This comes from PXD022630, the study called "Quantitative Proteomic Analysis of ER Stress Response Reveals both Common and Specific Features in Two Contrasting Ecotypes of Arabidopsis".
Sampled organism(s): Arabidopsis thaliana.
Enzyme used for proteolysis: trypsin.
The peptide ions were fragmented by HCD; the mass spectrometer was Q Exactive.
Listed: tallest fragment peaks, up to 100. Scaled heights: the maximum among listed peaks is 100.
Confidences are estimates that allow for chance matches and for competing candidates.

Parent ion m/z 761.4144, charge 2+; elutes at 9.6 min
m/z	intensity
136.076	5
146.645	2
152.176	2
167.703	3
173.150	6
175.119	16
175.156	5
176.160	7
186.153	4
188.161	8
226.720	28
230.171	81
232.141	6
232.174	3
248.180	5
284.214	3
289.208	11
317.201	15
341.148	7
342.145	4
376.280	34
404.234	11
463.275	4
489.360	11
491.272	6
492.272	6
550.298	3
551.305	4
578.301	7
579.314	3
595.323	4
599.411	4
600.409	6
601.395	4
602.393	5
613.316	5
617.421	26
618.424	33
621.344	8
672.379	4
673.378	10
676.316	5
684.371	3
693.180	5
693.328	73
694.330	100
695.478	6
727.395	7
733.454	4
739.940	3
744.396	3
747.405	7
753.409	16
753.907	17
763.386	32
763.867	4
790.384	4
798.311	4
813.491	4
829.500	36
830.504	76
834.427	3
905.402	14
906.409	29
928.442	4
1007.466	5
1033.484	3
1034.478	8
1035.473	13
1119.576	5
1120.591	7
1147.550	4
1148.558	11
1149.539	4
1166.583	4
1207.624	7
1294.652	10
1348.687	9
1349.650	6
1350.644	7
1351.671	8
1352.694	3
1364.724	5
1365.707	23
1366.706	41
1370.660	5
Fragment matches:
ion	m/z
y1	376.280
y2	489.360
y3	617.421
y5	829.500
b1	317.201
b2	404.234
b3	491.272
b4	578.301
b5	693.328
b6	790.384
b7	905.402
b8	1033.484
y3-H2O	599.411
y3-NH3	600.409
a1	289.208
a3	463.275
a4	550.298
internal PDQ	341.148
tag ion	230.171
b4 M+1	579.314
Plausible peptides: {"[TMT6plex]-SSSSDPDQLK[TMT6plex]": 0.90}
Mods: a TMT 6/10/11-plex tag on the N-terminus and a TMT 6/10/11-plex tag on K10 | Calculated monoisotopic mass: 1520.8088 Da | Precursor error: +3.6 ppm | Cleavages seen: 9 of 9 | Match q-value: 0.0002 | Measured neutral mass: 1520.814 Da